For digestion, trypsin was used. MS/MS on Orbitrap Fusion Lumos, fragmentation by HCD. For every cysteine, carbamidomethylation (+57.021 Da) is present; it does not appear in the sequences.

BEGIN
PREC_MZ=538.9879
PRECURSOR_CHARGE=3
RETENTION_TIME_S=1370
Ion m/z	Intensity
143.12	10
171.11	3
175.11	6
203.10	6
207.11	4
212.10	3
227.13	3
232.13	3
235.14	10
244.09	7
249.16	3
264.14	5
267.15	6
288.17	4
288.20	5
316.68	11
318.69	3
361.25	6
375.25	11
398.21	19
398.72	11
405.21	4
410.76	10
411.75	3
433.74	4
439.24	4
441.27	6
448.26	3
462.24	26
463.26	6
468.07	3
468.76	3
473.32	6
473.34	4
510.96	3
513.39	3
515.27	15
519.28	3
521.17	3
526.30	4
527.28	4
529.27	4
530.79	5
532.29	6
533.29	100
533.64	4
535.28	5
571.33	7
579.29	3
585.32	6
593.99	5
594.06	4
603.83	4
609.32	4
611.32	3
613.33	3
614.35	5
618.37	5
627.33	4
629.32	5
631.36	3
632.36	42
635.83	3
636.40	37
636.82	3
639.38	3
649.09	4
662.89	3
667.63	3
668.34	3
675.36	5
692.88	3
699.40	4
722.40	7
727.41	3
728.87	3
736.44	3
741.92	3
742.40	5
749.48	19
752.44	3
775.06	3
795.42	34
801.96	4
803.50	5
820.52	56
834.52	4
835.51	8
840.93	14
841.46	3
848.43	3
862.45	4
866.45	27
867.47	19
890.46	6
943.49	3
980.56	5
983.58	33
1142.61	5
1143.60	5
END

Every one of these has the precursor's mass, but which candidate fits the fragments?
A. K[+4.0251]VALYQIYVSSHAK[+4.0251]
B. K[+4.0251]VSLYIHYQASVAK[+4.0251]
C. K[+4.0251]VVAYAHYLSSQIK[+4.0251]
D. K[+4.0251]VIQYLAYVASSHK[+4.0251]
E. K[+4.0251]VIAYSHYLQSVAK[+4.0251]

Best fit: D
Matches (b and y ions) = 8 for A, 1 for B, 3 for C, 17 for D and 2 for E.

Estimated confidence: firm, 99%
Fragment annotation: {"533.29": "y5", "820.52": "b7", "632.36": "y6", "636.40": "b5", "795.42": "y7", "983.58": "b8", "866.45": "y8", "749.48": "b6", "375.25": "b6++", "410.76": "b7++", "143.12": "internal-VA-CO", "267.15": "y5++", "288.20": "y2", "614.35": "y6-H2O", "803.50": "b7-NH3", "1142.61": "y10", "433.74": "y8++", "627.33": "y11-NH3++", "405.21": "internal-IQY", "473.34": "b4", "635.83": "y11++", "741.92": "y13++", "171.11": "internal-VA"}